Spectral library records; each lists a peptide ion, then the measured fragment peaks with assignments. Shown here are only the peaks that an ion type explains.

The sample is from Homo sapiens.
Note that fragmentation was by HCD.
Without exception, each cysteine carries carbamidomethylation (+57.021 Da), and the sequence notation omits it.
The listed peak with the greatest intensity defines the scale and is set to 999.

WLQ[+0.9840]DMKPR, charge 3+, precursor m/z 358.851
158.093   26 <y1-17>
159.092   242 <imm(W)>
175.119   200 <y1>
215.139   131 <internal LQ[+0.9840]-28>
243.134   46 <internal LQ[+0.9840]>
254.161   44 <y2-18>
255.148   243 <y2-17>
260.142   36 <internal MK>
266.157   227 <y4^2>
272.172   999 <y2>
300.170   26 <b2>
323.670   45 <y5^2>
379.186   86 <y6-18^2>
388.191   34 <y6^2>
400.266   215 <y3>
412.187   28 <b3-17>
444.734   54 <y7^2>
527.214   41 <b4-17>
531.307   154 <y4>
646.334   200 <y5>
757.371   19 <y6-18>
775.375   67 <y6>
Probability correct: 99%

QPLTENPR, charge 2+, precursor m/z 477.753
175.118   77 <y1>
187.143   50 <internal LT-28>
197.127   18 <internal LT-18>
208.108   153 <b2-18>
209.092   140 <b2-17>
215.138   37 <internal LT>
255.144   40 <y2-17>
272.171   126 <y2>
386.213   172 <y3>
405.211   79 <y7-17^2>
423.223   33 <b4-17>
468.747   999 <parent-18^2>
515.256   188 <y4>
598.296   16 <y5-18>
616.305   329 <y5>
665.322   20 <b6-18>
711.371   18 <y6-18>
729.386   270 <y6>
Probability correct: 99%

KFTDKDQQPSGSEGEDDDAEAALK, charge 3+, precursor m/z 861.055
101.072   88 <imm(Q)>
102.056   113 <imm(E)>
120.081   80 <imm(F)>
129.103   999 <y1-18>
130.087   104 <y1-17>
147.113   266 <y1>
185.092   76 <internal PS>
226.119   107 <internal QP>
260.197   162 <y2>
276.171   93 <b2>
331.234   99 <y3>
402.272   158 <y4>
458.189   95 <internal PSGSE>
492.246   104 <b4>
602.352   108 <y6>
716.326   125 <b13-17^2>
717.382   96 <y7>
724.836   98 <b13^2>
795.842   512 <y16^2>
832.410   118 <y8>
855.054   85 <parent-18^3>
855.385   188 <parent-17^3>
947.430   204 <y9>
974.461   92 <b8-17>
991.488   412 <b8>
1076.470   92 <y10>
1133.496   436 <y11>
1153.499   123 <y22^2>
1227.037   75 <y23^2>
1262.542   121 <y12>
1349.572   85 <y13>
1406.593   134 <y14>
1493.630   78 <y15>
1590.678   176 <y16>
Probability correct: 99%